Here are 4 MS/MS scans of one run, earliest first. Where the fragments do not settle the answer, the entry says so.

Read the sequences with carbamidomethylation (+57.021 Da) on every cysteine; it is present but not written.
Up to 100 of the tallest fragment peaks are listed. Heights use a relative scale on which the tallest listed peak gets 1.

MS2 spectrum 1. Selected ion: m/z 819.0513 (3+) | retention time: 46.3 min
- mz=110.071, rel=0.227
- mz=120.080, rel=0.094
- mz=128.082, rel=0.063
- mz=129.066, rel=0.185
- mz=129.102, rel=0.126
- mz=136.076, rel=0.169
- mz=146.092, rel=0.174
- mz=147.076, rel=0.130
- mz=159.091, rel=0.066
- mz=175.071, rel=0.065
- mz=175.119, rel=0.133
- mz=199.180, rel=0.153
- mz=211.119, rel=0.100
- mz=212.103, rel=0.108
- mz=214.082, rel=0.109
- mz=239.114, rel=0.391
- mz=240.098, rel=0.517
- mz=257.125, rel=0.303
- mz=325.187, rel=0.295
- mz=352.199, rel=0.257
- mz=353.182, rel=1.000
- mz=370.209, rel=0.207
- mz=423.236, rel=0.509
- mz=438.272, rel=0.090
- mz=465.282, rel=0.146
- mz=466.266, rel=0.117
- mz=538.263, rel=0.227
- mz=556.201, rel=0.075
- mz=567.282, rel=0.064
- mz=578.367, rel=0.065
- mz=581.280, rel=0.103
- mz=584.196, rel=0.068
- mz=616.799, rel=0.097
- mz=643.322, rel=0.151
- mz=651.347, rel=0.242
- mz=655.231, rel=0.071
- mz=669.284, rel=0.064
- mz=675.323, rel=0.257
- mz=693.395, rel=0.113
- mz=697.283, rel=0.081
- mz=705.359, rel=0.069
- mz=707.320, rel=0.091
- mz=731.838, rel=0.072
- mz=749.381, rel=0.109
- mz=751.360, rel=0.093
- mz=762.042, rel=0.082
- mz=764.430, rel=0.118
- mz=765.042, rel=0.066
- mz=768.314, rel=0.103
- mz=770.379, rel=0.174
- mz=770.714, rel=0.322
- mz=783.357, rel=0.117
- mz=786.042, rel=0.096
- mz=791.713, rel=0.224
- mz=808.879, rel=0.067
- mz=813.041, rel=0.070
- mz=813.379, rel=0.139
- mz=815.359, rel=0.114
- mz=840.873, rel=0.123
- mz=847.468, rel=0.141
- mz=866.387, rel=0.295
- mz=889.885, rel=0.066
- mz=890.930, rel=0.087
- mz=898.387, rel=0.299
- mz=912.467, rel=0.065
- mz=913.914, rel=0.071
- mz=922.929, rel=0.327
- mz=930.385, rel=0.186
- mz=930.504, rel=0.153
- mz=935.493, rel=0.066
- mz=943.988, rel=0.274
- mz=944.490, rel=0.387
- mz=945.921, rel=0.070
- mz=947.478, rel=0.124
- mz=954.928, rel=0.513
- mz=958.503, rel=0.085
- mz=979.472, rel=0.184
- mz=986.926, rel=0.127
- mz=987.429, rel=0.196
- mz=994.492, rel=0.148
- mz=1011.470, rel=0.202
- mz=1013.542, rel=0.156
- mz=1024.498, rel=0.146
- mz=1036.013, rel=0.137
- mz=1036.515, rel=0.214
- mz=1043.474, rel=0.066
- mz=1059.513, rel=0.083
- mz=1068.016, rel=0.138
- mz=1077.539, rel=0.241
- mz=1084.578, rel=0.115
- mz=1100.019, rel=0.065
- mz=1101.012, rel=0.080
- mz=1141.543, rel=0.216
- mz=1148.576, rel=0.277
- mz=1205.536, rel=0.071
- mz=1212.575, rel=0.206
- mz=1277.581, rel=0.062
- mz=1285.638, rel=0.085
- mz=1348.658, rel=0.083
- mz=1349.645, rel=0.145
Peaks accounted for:
y_1 +R: 175.119
y_3 +FT: 423.236
y_4 +D: 538.263
y_5 +L: 651.347
y_6 +L: 764.430
y_9 +MM[Dioxidation]M[Oxidation]: 1205.536
y_11++ +HA: 707.320
y_13++ +SE: 815.359
y_15++ +DD: 930.385
y_16++ +L: 986.926
y_17++ +L: 1043.474
y_18++ +L: 1100.019
b_2 +QQ: 257.125
b_3 +L: 370.209
y_7-CH4SO: 847.468
y_9-CH4SO: 1141.543
y_10-CH4SO: 1212.575
y_11-CH4SO++: 675.323
y_13-CH4SO++: 783.357
y_15-CH4SO++: 898.387
y_16-CH4SO++: 954.928
y_17-CH4SO++: 1011.470
y_18-CH4SO++: 1068.016
b_2-H2O: 239.114
b_2-NH3: 240.098
b_3-H2O: 352.199
b_3-NH3: 353.182
b_4-H2O: 465.282
b_4-NH3: 466.266
b_5-H2O: 578.367
b_6-H2O: 693.395
b_9-H2O: 1024.498
b_10-H2O++: 581.280
b_11-H2O++: 616.799
precursor-H2O+++: 813.041
precursor-NH3+++: 813.379
immonium H: 110.071
immonium F: 120.080
y_16++ 13C: 987.429
Ranked matches: {"QQLLLDDSEHAMM[Dioxidation]M[Oxidation]LLDFTR": 0.50, "QQLLLDDSEHAM[Dioxidation]MM[Oxidation]LLDFTR": 0.25, "QQLLLDDSEHAM[Dioxidation]M[Oxidation]MLLDFTR": 0.15}

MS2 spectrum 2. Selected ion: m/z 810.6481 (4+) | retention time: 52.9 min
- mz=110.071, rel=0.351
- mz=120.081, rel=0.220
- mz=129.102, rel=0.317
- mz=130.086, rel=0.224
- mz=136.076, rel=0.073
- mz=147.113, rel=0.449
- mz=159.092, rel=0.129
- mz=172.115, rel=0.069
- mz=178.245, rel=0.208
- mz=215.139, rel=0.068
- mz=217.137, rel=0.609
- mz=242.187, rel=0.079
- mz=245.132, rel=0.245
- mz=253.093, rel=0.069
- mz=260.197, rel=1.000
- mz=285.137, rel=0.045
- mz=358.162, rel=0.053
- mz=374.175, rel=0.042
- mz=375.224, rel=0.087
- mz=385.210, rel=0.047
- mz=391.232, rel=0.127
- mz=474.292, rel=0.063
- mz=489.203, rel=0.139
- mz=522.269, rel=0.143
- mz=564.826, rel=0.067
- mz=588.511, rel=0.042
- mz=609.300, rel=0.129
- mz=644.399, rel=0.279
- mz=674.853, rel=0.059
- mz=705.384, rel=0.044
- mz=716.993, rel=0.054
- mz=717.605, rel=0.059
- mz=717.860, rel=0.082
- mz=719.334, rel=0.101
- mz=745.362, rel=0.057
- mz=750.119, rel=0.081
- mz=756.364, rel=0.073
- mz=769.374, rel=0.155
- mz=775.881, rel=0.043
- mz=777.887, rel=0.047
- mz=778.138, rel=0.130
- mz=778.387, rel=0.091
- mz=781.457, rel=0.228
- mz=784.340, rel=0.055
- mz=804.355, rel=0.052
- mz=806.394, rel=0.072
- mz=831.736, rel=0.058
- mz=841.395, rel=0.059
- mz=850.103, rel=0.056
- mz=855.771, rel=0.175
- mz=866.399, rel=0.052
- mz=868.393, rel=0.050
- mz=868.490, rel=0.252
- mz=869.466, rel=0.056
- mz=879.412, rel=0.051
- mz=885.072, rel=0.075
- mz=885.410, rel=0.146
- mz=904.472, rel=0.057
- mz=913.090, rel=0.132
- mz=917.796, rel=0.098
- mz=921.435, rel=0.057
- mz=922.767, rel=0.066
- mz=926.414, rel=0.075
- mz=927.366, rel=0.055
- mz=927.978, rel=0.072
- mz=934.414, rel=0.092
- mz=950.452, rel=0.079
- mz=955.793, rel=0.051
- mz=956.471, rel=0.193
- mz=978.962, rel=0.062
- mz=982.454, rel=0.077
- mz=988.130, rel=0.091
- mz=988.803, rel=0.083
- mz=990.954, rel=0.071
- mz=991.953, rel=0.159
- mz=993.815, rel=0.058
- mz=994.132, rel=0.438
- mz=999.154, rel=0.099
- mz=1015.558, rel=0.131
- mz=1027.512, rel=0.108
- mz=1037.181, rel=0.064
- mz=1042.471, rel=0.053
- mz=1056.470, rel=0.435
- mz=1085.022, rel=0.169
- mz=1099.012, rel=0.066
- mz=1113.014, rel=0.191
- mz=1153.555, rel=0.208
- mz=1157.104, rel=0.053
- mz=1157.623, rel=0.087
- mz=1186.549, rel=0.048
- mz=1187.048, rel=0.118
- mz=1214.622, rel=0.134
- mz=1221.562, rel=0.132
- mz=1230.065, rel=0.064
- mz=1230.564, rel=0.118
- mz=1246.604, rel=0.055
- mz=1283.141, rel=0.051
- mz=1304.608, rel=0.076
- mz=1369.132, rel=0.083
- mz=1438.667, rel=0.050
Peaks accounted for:
y_1 +K: 147.113
y_2 +L: 260.197
y_3 +D: 375.224
y_4 +V: 474.292
y_6 +GL: 644.399
y_7 +H: 781.457
y_7++: 391.232
y_8 +S: 868.490
y_9 +F: 1015.558
y_10++ +L: 564.826
y_20++: 1157.104
y_21++ +D: 1214.622
y_22++ +H: 1283.141
y_22+++: 855.771
y_23+++ +W: 917.796
y_25+++ +ED: 999.154
y_26++++ +L: 777.887
b_2 +ML: 245.132
b_3 +E: 374.175
b_4 +D: 489.203
b_7 +WHD: 927.366
b_16++: 991.953
b_17++ +E: 1056.470
b_18++ +L: 1113.014
b_19++ +F: 1186.549
b_20++ +S: 1230.065
b_22+++ +HG: 885.072
b_23+++ +L: 922.767
b_24+++ +V: 955.793
b_25+++ +D: 994.132
y_1-H2O: 129.102
y_1-NH3: 130.086
y_2-H2O: 242.187
y_16-NH3++: 927.978
b_20-NH3++: 1221.562
a_2: 217.137
precursor-NH3++++: 806.394
int HD: 253.093
int LED: 358.162
int GLVD: 385.210
immonium H: 110.071
immonium F: 120.081
immonium W: 159.092
y_26++++ 13C: 778.138
y_26++++ 13C2: 778.387
b_22+++ 13C: 885.410
b_19++ 13C: 1187.048
b_20++ 13C: 1230.564
Ranked matches: {"MLEDWHDAEQIREESLELFSHGLVDLK": 0.99}

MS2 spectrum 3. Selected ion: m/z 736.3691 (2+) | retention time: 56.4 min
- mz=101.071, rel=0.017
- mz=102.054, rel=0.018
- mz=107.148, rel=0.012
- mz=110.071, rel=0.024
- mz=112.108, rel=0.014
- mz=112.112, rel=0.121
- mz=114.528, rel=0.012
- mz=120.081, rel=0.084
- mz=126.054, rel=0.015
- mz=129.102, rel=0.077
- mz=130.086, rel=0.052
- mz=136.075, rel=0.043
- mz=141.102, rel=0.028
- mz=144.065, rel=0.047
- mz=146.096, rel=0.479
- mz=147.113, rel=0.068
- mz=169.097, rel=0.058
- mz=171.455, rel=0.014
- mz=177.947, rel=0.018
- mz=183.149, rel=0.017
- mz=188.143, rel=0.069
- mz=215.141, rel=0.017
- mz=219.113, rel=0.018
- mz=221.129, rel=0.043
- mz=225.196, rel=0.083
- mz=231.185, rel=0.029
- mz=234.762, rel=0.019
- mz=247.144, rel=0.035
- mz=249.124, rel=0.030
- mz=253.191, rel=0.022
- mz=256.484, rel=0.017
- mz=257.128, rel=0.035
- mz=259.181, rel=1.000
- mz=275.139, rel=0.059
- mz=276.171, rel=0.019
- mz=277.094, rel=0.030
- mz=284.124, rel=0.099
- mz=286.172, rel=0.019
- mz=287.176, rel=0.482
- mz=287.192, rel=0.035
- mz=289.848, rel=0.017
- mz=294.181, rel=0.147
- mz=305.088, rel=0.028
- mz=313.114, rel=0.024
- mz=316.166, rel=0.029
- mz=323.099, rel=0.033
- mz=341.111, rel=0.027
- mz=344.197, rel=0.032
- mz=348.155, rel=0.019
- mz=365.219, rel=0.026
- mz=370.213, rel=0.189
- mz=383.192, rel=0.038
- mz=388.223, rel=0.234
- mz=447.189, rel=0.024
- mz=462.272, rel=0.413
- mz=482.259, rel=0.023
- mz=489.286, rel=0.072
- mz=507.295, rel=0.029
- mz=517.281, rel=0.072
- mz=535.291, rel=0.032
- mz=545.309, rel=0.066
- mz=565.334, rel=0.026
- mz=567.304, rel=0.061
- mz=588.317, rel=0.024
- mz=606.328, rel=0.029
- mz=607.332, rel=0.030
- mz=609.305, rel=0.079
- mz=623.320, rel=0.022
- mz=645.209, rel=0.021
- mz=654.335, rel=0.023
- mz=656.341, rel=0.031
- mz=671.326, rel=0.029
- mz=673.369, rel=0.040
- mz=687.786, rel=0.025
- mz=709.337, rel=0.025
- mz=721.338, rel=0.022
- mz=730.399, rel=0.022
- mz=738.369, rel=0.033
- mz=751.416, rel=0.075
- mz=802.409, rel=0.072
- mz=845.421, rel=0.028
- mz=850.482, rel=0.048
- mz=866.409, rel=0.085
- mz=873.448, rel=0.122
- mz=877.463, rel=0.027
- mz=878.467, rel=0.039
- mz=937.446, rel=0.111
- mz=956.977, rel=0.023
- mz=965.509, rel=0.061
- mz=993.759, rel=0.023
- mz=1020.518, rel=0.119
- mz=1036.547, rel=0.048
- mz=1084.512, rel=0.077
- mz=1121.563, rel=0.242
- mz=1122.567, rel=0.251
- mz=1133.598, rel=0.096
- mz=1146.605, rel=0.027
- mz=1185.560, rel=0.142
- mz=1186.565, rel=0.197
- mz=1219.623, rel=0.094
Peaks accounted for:
y_1 +K: 147.113
y_2 +F: 294.181
y_3 +A: 365.219
y_4 +P: 462.272
y_5 +M[Oxidation]: 609.305
y_7 +EQ: 866.409
y_8 +A: 937.446
y_9 +F: 1084.512
y_10 +T: 1185.560
b_2 +[Delta:H(2)C(2)]-IF: 287.176
b_3 +T: 388.223
b_4 +F: 535.291
b_5 +A: 606.328
y_1-H2O: 129.102
y_1-NH3: 130.086
y_2-H2O: 276.171
y_5-CH4SO: 545.309
y_6-CH4SO: 673.369
y_7-CH4SO: 802.409
y_8-CH4SO: 873.448
y_9-CH4SO: 1020.518
y_10-CH4SO: 1121.563
b_3-H2O: 370.213
b_4-H2O: 517.281
b_5-H2O: 588.317
b_7-H2O: 845.421
a_1: 112.112
a_2: 259.181
a_4: 507.295
int PA-CO: 141.102
int PA: 169.097
int FA: 219.113
int FT-CO: 221.129
int FT: 249.124
int PAF: 316.166
int FAE: 348.155
immonium Q: 101.071
immonium E: 102.054
immonium F: 120.081
y_10-CH4SO 13C: 1122.567
y_10 13C: 1186.565
Ranked matches: {"[Delta:H(2)C(2)]-IFTFAEQM[Oxidation]PAFK": 0.85}

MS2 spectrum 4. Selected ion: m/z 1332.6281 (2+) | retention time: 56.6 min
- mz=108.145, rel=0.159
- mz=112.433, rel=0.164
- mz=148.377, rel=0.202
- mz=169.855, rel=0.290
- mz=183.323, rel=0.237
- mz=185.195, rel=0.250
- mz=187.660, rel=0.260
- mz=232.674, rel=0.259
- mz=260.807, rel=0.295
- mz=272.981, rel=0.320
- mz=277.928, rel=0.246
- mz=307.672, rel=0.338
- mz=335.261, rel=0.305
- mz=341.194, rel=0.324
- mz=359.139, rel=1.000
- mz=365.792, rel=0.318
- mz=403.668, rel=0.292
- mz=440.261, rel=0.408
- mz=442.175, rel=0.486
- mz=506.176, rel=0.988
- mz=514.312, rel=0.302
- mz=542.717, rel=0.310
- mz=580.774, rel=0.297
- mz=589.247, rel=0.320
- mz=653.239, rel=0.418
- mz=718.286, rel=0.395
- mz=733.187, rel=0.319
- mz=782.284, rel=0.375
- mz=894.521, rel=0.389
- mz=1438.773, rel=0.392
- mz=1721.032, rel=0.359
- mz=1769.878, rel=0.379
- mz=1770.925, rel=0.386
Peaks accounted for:
y_3 +GHK: 341.194
y_4 +V: 440.261
y_8: 894.521
y_13: 1438.773
y_16 +TDD: 1769.878
b_3 +[Acetyl]-MGQ: 359.139
b_4 +M[Oxidation]: 506.176
b_5 +F: 653.239
b_6 +E: 782.284
b_4-CH4SO: 442.175
b_5-CH4SO: 589.247
b_6-CH4SO: 718.286
Ranked matches: {"[Acetyl]-MGQM[Oxidation]FELTDDALTQMNNLLVGHK": 0.40}

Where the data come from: Derived from Prevotella intermedia ATCC 25611 = DSM 20706. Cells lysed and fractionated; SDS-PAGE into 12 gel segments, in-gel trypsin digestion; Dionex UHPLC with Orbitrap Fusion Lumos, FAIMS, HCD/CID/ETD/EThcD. Conditions of this sample: strain: ATCC 25611. The proteins had been digested by trypsin. Spectra were acquired on Orbitrap Fusion Lumos.